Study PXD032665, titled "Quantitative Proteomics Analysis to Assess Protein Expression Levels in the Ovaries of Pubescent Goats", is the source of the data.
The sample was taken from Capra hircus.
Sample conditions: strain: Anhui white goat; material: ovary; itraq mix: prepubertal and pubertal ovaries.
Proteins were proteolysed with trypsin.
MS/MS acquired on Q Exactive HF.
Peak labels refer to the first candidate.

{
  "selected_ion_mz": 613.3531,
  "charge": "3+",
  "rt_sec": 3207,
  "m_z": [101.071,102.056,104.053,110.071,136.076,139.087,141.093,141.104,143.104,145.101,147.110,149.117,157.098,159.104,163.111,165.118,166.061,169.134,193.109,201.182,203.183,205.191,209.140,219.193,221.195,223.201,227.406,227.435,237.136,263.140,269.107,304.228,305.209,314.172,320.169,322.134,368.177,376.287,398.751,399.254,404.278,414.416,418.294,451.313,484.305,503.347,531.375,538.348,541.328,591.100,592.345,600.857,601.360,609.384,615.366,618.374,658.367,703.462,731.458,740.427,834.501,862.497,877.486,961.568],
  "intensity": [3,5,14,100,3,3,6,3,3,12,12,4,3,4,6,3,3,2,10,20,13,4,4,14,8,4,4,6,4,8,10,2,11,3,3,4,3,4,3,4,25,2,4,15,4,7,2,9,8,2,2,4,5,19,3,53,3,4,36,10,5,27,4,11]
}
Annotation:
mz,ion
104.05,M immonium
110.07,H immonium
269.11,HM internal
305.21,whole tag
368.18,MVH internal
376.29,a1
404.28,b1
451.31,y1
503.35,b2
538.35,y2
609.38,y3
618.37,b3
703.46,a4
731.46,b4
740.43,y4
834.50,a5
862.50,b5
877.49,y5
961.57,b6
ID: [iTRAQ8plex]-VVDLMVHMASK[iTRAQ8plex] [confident, 99%]
Modifications: an iTRAQ 8-plex tag on the N-terminus and an iTRAQ 8-plex tag on K11
Matched intensity: 61%
Bonds covered: 10 of 10
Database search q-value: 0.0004
Measured neutral mass: 1837.037 Da